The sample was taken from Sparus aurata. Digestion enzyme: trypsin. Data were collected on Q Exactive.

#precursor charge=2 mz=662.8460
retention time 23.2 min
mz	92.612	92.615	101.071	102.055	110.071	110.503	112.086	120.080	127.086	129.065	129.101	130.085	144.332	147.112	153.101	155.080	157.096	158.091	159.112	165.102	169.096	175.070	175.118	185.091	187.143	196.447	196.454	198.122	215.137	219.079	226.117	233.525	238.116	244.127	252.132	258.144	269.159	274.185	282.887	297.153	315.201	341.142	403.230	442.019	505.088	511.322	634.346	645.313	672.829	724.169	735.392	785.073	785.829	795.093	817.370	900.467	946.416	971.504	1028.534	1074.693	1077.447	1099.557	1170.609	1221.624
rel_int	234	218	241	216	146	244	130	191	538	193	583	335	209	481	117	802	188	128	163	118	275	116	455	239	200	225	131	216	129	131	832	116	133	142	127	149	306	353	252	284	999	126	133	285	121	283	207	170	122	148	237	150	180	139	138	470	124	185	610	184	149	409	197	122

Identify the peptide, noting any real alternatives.
GPAAGASSQSPVPAK
Assignment confidence: secure, 99%

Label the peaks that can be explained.
101.071: Q immonium | 127.086: a(2) | 129.065: int. AG | 129.101: y(1)-H2O | 130.085: y(1)-NH3 | 147.112: y(1) | 155.080: b(2) | 157.096: int. SP-CO | 169.096: int. PA | 175.070: int. SS | 185.091: int. SP | 198.122: a(3) | 226.117: b(3) | 269.159: a(4) | 297.153: b(4) | 315.201: y(3) | 511.322: y(5) | 634.346: y(14)(2+) | 900.467: y(9) | 971.504: y(10) | 1028.534: y(11) | 1099.557: y(12) | 1170.609: y(13)

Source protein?
Ubiquitin carboxyl-terminal hydrolase 8 (USP8, A0A671Y1Z4), residues 407 to 421.

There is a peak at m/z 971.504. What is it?
The peak at m/z 971.504 comes from y(10), that is, the last 10 residues (ASSQSPVPAK), charge 1+.

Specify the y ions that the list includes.
y1, y3, y5, y9, y10, y11, y12, y13 and y14.